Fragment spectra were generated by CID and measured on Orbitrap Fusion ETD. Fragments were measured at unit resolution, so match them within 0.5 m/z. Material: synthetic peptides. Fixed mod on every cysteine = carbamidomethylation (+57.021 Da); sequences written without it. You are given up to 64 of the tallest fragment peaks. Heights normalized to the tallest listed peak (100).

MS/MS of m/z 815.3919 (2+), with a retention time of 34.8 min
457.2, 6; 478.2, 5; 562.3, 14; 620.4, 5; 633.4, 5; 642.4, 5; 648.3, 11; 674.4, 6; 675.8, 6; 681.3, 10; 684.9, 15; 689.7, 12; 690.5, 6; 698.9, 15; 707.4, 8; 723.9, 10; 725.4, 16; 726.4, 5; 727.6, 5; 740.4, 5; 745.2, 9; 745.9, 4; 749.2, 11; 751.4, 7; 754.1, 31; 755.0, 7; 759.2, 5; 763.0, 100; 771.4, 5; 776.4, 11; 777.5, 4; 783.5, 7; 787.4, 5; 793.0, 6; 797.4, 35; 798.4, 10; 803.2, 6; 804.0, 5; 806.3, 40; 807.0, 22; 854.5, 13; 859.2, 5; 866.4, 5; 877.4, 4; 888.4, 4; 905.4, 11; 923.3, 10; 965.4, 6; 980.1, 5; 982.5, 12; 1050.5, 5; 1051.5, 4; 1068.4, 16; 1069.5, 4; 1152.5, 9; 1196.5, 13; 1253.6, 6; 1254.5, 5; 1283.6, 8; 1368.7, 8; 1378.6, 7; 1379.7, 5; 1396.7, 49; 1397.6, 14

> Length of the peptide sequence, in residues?
Residue count: 14.

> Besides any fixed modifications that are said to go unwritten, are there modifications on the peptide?
None.

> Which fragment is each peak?
478.2 [b4], 562.3 [y5], 620.4 [a6], 648.3 [b6], 684.9 [y12^2], 698.9 [b12^2], 707.4 [y6-H2O], 725.4 [y6], 726.4 [y6 iso1], 754.1 [b13-H2O^2], 763.0 [b13^2], 776.4 [b7], 777.5 [b7 iso1], 806.3 [precursor-H2O^2], 854.5 [y7], 877.4 [a8], 888.4 [b8-NH3], 905.4 [b8], 965.4 [y8-NH3], 982.5 [y8], 1050.5 [b9-H2O], 1068.4 [b9], 1069.5 [b9 iso1], 1152.5 [y10], 1196.5 [b10], 1253.6 [y11], 1254.5 [y11 iso1], 1283.6 [b11], 1378.6 [b12-H2O], 1396.7 [b12], 1397.6 [b12 iso1]

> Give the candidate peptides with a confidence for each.
1) NFDTGLQEYKSLQS | very high